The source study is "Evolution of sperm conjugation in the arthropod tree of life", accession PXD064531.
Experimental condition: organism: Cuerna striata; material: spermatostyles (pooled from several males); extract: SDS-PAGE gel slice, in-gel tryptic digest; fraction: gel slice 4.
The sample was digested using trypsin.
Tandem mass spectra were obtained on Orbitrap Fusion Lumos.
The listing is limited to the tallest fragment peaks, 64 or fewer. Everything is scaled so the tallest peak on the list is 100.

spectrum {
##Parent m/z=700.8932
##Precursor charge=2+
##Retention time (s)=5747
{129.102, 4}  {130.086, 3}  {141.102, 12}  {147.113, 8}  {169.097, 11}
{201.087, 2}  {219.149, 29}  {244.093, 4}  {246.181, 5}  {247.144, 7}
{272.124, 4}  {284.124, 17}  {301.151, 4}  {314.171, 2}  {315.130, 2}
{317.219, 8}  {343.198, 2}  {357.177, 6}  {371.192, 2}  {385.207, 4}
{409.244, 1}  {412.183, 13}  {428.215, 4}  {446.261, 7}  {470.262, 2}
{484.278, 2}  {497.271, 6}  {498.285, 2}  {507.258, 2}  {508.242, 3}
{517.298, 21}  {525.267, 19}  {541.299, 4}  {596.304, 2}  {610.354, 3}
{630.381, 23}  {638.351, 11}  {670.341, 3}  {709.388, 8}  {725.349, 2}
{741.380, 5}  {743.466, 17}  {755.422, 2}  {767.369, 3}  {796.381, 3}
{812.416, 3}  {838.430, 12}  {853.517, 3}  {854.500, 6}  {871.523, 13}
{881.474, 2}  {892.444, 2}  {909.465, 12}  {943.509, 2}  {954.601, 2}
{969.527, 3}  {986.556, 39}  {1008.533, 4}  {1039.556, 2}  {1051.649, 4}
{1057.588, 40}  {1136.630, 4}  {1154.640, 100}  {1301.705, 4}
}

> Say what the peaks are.
1154.640 y(11)
1057.588 y(10)
986.556 y(9)
219.149 a(2)
630.381 y(6)
517.298 y(5)
525.267 internal PADQL
743.466 y(7)
284.124 internal PAD
412.183 internal PADQ
871.523 y(8)
141.102 internal PA-CO
169.097 internal PA
638.351 internal PADQLI
147.113 y(1)
317.219 y(3)
446.261 y(4)
247.144 b(2)
357.177 internal DQL
854.500 y(8)-NH3
246.181 y(2)
428.215 internal ADQL
1136.630 y(11)-H2O
129.102 y(1)-H2O
272.124 internal AEA
1301.705 y(12)
385.207 internal IAEA
244.093 internal DQ
130.086 y(1)-NH3
969.527 y(9)-NH3
853.517 y(8)-H2O
315.130 internal ADQ
470.262 internal DQLI
201.087 internal AE
371.192 internal AEAV
314.171 internal IAE

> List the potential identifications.
VFPADQLIAEAVK
Assignment confidence: confident, 99%

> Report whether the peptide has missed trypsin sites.
No.

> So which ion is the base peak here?
The identity of the m/z 1154.640 peak is y(11): the last 11 residues (PADQLIAEAVK), charge 1+.